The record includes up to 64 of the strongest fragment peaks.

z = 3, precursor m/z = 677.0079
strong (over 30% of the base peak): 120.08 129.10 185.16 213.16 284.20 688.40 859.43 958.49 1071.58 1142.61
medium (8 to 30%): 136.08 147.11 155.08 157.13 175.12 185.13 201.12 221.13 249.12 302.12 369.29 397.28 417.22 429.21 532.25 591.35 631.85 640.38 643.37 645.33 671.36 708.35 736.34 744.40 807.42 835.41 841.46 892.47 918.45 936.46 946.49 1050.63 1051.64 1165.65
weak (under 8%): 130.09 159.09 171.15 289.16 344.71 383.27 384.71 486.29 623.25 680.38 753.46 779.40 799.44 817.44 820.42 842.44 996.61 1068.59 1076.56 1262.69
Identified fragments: 147.11 -> y1, 591.35 -> y5, 688.40 -> y6, 344.71 -> y6^2, 817.44 -> y7, 946.49 -> y8, 736.34 -> b6, 835.41 -> b7, 936.46 -> b8, 129.10 -> y1-H2O, 130.09 -> y1-NH3, 799.44 -> y7-H2O, 918.45 -> b8-H2O, 708.35 -> a6, 807.42 -> a7, 120.08 -> imm(F), 136.08 -> imm(Y)
Proposed peptides:
1. GDRYMLVTFEEPPYAIK - 99%
PTMs: none; Elemental formula: C94H141N21O27S; Theoretical neutral mass: 2028.0026 Da; Precursor mass error: -0.4 ppm; Intensity explained: 23%; Bond coverage: 8 of 16; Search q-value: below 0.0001; Source protein: Integrator complex subunit 6 (INTS6, Q9UL03); Protein positions: 47-63; Protein's organism: Homo sapiens
Probably mixed in: LVAIVDVIDQNR/2 at m/z 677.89, with 175.12 -> y1, 213.16 -> b2, 284.20 -> b3, 289.16 -> y2, 397.28 -> b4, 417.22 -> y3, 532.25 -> y4, 645.33 -> y5, 744.40 -> y6, 859.43 -> y7, 958.49 -> y8, 1071.58 -> y9, 1142.61 -> y10

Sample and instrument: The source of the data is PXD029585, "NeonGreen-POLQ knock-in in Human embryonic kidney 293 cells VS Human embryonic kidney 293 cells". Taxon: Homo sapiens. Enzymatic digestion was performed using trypsin. Precursors were fragmented using HCD; instrument: Orbitrap Exploris 480.